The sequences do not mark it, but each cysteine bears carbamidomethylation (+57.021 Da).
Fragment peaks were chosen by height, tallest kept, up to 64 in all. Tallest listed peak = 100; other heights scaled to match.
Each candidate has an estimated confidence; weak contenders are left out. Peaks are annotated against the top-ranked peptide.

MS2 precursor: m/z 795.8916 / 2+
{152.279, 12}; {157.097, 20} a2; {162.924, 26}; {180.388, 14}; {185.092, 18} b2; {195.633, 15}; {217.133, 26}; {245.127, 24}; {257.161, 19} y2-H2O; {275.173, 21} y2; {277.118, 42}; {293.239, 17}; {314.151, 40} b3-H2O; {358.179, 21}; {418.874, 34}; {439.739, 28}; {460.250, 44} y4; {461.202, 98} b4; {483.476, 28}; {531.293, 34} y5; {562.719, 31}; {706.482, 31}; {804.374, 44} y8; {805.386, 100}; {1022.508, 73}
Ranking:
1. SPFEVQVGSEAGQQK | 90%
PTMs: none; Precursor error: +0.1 ppm; Intensity explained: 39%; Bond coverage: 6 of 14; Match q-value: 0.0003; Order not shown by the fragments: S1-P2, F3-E4, V5-V7, G8-E10, G12-Q13, Q14-K15

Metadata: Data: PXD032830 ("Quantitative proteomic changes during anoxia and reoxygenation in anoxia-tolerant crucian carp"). Experimental condition: organism: Carassius carassius. The enzyme used for digestion was trypsin. Spectra were acquired on Q Exactive.